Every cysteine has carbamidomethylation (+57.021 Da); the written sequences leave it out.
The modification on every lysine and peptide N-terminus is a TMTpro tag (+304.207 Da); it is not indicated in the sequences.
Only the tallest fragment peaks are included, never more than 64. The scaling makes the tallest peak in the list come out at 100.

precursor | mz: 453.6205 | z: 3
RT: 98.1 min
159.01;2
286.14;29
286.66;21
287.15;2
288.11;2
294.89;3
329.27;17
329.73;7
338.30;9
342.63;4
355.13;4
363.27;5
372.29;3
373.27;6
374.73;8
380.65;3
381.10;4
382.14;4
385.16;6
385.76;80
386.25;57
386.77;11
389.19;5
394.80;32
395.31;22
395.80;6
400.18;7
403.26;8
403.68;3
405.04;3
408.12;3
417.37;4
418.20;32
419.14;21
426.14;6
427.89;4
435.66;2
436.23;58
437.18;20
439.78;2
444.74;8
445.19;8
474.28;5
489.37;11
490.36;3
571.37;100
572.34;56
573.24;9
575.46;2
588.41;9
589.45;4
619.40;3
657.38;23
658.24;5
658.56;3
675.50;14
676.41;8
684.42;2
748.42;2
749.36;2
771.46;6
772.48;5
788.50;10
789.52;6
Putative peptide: AIVSLPWLR
Probability: 0.99
Theoretical neutral mass: 1357.8406 Da
Matched intensity: 48%
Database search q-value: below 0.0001
Species: Streptomyces formicae
Stretches of unproven order: A1-I2, W7-R9
Matched peaks:
  474.28 y3
  571.37 y4
  286.14 y4(2+)
  684.42 y5
  771.46 y6
  386.25 y6(2+)
  436.23 y7(2+)
  489.37 b2
  588.41 b3
  675.50 b4
  338.30 b4(2+)
  788.50 b5
  394.80 b5(2+)
  657.38 b4-H2O
  329.27 b4-H2O(2+)
  490.36 b2+i
  589.45 b3+i
  658.24 b4-H2O+i
  789.52 b5+i

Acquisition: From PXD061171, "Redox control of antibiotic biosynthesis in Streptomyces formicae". Organism(s): Streptomyces formicae. Experimental condition: material: whole-cell biomass; medium: SFM agar; time: 5 days growth. Proteins were digested with trypsin. Run on Orbitrap Eclipse, fragmented with CID. Fragment tolerance: 0.5 m/z.